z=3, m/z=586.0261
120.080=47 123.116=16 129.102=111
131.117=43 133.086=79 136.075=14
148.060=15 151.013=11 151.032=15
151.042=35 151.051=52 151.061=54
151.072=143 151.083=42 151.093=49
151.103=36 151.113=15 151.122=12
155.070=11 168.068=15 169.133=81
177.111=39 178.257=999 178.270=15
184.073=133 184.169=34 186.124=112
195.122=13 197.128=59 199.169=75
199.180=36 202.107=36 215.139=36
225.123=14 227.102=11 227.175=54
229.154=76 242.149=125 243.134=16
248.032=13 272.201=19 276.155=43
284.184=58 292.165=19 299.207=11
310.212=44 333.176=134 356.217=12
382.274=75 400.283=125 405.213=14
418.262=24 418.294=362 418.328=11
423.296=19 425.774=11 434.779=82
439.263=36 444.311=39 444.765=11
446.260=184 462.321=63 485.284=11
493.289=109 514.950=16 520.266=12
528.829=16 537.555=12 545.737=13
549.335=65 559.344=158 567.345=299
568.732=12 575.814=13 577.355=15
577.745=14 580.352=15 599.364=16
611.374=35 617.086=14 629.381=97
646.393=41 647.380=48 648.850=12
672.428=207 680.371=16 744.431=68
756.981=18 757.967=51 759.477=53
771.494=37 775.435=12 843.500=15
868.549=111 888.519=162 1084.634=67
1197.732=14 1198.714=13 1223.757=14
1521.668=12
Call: LQYKLLEPVLLLGKE
Chance of being right: 0.99
Not ruled out: none
Formula: C84H142N18O22
Cleavages seen: 13 of 14
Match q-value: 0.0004
Taxon: Homo sapiens
Peak annotations:
m/z 148.06: y1
m/z 276.16: y2
m/z 333.18: y3
m/z 446.26: y4
m/z 559.34: y5
m/z 672.43: y6
m/z 771.49: y7
m/z 868.55: y8
m/z 434.78: y8++
m/z 1223.76: y11
m/z 757.97: y13++
m/z 242.15: b2
m/z 405.21: b3
m/z 646.39: b5
m/z 759.48: b6
m/z 888.52: b7
m/z 444.77: b7++
m/z 493.29: b8++
m/z 1084.63: b9
m/z 1197.73: b10
m/z 599.36: b10++
m/z 425.77: y8-H2O++
m/z 225.12: b2-NH3
m/z 580.35: parent-NH3+++
m/z 299.21: LGK internal
m/z 310.21: PVL internal
m/z 356.22: LLE internal
m/z 423.30: PVLL internal
m/z 136.08: Imm-Y

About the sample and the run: The sample originates from Homo sapiens. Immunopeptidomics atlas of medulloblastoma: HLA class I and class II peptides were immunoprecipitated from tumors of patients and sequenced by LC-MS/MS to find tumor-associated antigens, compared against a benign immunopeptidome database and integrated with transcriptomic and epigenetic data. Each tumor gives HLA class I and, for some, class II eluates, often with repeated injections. Experimental condition: material: brain tumor tissue; clinical group: medulloblastoma; extract: HLA class II immunoprecipitation (Tü39 and L243). Measurement was carried out with no protease digestion. Instrument and fragmentation method: Orbitrap Fusion Lumos, HCD.